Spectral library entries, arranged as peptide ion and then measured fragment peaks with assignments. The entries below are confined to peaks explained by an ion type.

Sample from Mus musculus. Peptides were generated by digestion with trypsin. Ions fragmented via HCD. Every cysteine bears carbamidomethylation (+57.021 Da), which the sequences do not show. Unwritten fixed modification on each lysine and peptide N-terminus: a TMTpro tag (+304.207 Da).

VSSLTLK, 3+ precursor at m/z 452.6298
187.144  42.0 int. LT-CO
197.128  5.8 int. LT-H2O
215.139  8.6 int. LT
282.706  7.0 y_2++
284.160  3.3 int. SLT-H2O
302.171  1.1 int. SLT
305.214  11.6 tag ion
376.288  5.2 a_1+
404.283  24.0 b_1+
434.294  1.7 y_1-NH3+
446.627  3.9 precursor-H2O+++
473.305  8.6 b_2-H2O+
491.315  23.5 b_2+
550.352  9.8 a_3+
560.337  46.1 b_3-H2O+
564.404  71.8 y_2+
578.347  100.0 b_3+
647.441  3.0 y_3-H2O+
663.436  14.6 a_4+
665.452  33.8 y_3+
673.421  14.4 b_4-H2O+
691.431  57.4 b_4+
760.525  1.2 y_4-H2O+
764.484  2.7 a_5+
774.469  45.4 b_5-H2O+
792.479  33.3 b_5+
934.585  1.2 y_6-H2O+
How sure: 98%

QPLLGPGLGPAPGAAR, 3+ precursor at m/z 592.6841
175.119  7.2 y_1+
212.103  24.8 int. GPG
226.119  6.4 int. GPA
236.138  5.2 y_5++
268.166  6.1 int. LGP
305.214  12.2 tag ion
325.187  9.2 int. LGPG
433.273  64.2 b_1+
454.241  5.2 y_5-NH3+
471.267  23.3 y_5+
482.272  16.2 y_11++
510.783  5.7 y_12++
586.682  5.9 precursor-H2O+++
615.417  5.7 a_3+
639.357  71.8 y_7+
643.410  41.4 b_3+
696.378  100.0 y_8+
728.498  6.2 a_4+
756.494  50.2 b_4+
813.515  49.6 b_5+
866.484  14.9 y_10+
963.536  16.9 y_11+
967.589  15.6 b_7+
1020.558  20.9 y_12+
1133.643  7.9 y_13+
How sure: 99%

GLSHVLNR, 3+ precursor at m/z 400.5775
158.092  6.2 y_1-NH3+
175.119  35.0 y_1+
185.165  5.8 int. VL-CO
197.103  6.7 int. SH-CO
207.087  5.3 int. SH-H2O
209.140  11.1 int. HV-CO
213.160  4.4 int. VL
225.098  10.0 int. SH
228.135  3.8 int. LN
237.134  6.8 int. HV
272.135  18.9 y_2-NH3+
289.162  14.2 y_2+
305.214  3.6 tag ion
319.690  17.7 y_5++
324.167  3.7 int. SHV
334.241  2.4 a_1+
341.204  11.7 b_4-H2O++
350.208  17.9 b_4++
354.201  2.5 y_6-H2O++
362.236  37.4 b_1+
363.206  4.0 y_6++
384.235  1.5 y_3-H2O+
385.219  11.5 y_3-NH3+
402.246  84.0 y_3+
419.748  1.8 y_7++
437.250  2.0 int. LSHV
447.325  16.7 a_2+
475.320  47.0 b_2+
484.288  6.0 y_4-NH3+
501.314  100.0 y_4+
534.357  15.3 a_3+
544.341  32.7 b_3-H2O+
562.352  95.1 b_3+
621.347  2.1 y_5-NH3+
638.373  24.9 y_5+
671.416  3.9 a_4+
681.399  2.1 b_4-H2O+
699.411  7.8 b_4+
707.394  5.3 y_6-H2O+
725.404  25.4 y_6+
838.490  6.9 y_7+
How sure: 99%

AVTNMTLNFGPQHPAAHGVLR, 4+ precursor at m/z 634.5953
120.081  8.7 imm(F)
175.119  9.6 y_1+
187.144  8.3 int. TL-CO
198.088  5.0 int. TN-H2O
215.085  3.7 int. MT-H2O
215.139  2.8 int. TL
216.098  4.2 int. TN
226.119  6.6 int. PQ
228.135  5.1 int. LN
233.096  2.1 int. MT
234.124  4.6 int. NF-CO
262.119  3.9 int. NF
283.141  2.1 int. GPQ
288.203  2.4 y_2+
329.183  2.3 int. TLN
348.257  1.9 a_1+
363.178  3.1 int. PQH
376.252  19.4 b_1+
410.744  8.4 y_8++
420.200  6.0 int. GPQH
444.293  7.9 y_4+
447.326  2.2 a_2+
475.321  33.9 b_2+
479.273  8.6 y_9++
533.286  2.9 int. PAAHGV
534.790  1.9 y_10-NH3++
558.358  8.6 b_3-H2O+
576.369  19.3 b_3+
581.353  8.1 y_5+
591.829  15.9 y_11++
620.339  38.2 y_12++
630.342  2.1 precursor-NH3++++
652.391  7.1 y_6+
662.417  3.5 a_4+
672.401  5.4 b_4-H2O+
690.411  80.7 b_4+
693.874  28.3 y_13++
723.427  6.5 y_7+
742.383  12.9 y_14-NH3++
750.895  45.1 y_14++
798.925  8.6 y_15-NH3++
807.438  27.6 y_15++
820.479  100.0 y_8+
849.451  6.5 b_13-H2O++
857.962  17.2 y_16++
904.490  18.1 b_6-H2O+
922.500  15.6 b_6+
957.539  19.1 y_9+
1035.586  2.5 b_7+
1085.598  2.8 y_10+
1149.628  2.0 b_8+
1182.651  5.8 y_11+
1239.673  5.9 y_12+
How sure: 99%

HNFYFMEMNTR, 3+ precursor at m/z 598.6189
120.081  53.3 imm(F)
136.076  20.8 imm(Y)
158.092  1.9 y_1-NH3+
175.119  6.5 y_1+
221.640  18.3 b_1++
234.124  6.9 int. NF-CO
259.140  2.0 y_2-NH3+
261.090  3.1 int. ME
262.119  3.9 int. NF
276.167  2.9 y_2+
278.662  100.0 b_2++
283.144  7.5 int. FY-CO
305.214  4.7 tag ion
311.139  3.4 int. FY
352.196  60.5 b_3++
373.183  3.0 y_3-NH3+
390.210  4.5 y_3+
408.159  1.7 int. FME
414.278  7.3 a_1+
433.728  18.5 b_4++
442.273  37.4 b_1+
504.225  1.9 y_4-NH3+
507.262  5.7 b_5++
521.250  20.0 y_4+
528.323  2.0 a_2+
556.317  21.0 b_2+
632.282  3.6 y_5-H2O+
650.292  33.9 y_5+
675.390  4.1 a_3+
703.385  13.0 b_3+
781.333  60.2 y_6+
838.455  2.4 a_4+
849.422  3.4 b_4-NH3+
866.448  8.1 b_4+
910.392  2.0 y_7-H2O+
911.377  2.4 y_7-NH3+
928.401  91.4 y_7+
1013.515  2.0 b_5+
1091.464  52.4 y_8+
1238.535  8.7 y_9+
1352.578  2.8 y_10+
How sure: 99%